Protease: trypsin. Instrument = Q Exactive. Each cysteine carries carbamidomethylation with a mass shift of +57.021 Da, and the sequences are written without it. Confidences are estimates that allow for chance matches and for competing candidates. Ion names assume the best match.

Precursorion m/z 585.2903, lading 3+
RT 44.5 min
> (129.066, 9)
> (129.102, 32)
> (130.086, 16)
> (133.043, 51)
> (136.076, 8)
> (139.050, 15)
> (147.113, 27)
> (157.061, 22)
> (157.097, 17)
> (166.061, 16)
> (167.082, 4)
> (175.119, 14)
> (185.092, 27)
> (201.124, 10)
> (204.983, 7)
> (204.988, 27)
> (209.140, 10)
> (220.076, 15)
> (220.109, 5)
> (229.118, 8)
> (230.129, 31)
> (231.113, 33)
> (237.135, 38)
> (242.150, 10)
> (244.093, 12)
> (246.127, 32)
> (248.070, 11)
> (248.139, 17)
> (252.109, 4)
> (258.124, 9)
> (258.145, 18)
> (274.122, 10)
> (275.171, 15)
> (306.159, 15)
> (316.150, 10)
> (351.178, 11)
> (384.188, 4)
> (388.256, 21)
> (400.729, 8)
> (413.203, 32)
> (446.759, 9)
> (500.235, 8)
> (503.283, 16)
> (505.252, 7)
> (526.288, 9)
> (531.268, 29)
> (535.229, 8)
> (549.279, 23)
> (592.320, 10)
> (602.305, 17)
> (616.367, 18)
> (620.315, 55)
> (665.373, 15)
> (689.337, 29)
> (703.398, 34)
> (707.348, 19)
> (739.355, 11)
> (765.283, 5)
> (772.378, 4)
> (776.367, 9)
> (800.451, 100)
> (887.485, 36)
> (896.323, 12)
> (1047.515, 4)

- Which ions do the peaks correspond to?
  m/z 147.113: y1
m/z 275.171: y2
m/z 388.256: y3
m/z 503.283: y4
m/z 616.367: y5
m/z 703.398: y6
m/z 800.451: y7
m/z 400.729: y7^2
m/z 887.485: y8
m/z 1047.515: y9
m/z 237.135: b2
m/z 351.178: b4
m/z 549.279: b6
m/z 620.315: b7
m/z 707.348: b8
m/z 129.102: y1-H2O
m/z 130.086: y1-NH3
m/z 258.145: y2-NH3
m/z 531.268: b6-H2O
m/z 602.305: b7-H2O
m/z 689.337: b8-H2O
m/z 209.140: a2
m/z 592.320: a7
m/z 157.097: SP-CO internal
m/z 167.082: SP-H2O internal
m/z 185.092: SP internal
m/z 201.124: SL internal
m/z 220.076: SC-CO internal
m/z 229.118: LD internal
m/z 242.150: LQ internal
m/z 248.070: SC internal
m/z 252.109: HGG internal
m/z 316.150: SLD internal
m/z 413.203: PSLD internal
m/z 526.288: PSLDL internal
m/z 133.043: immonium C(cam)

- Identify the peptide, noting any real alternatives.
  VHGGPTASCSPSLDLQK
Confidence: 0.99

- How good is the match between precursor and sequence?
  By calculation the m/z is 585.2894, which means an error of +1.5 ppm.

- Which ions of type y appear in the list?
  y1, y2, y3, y4, y5, y6, y7, y8 and y9.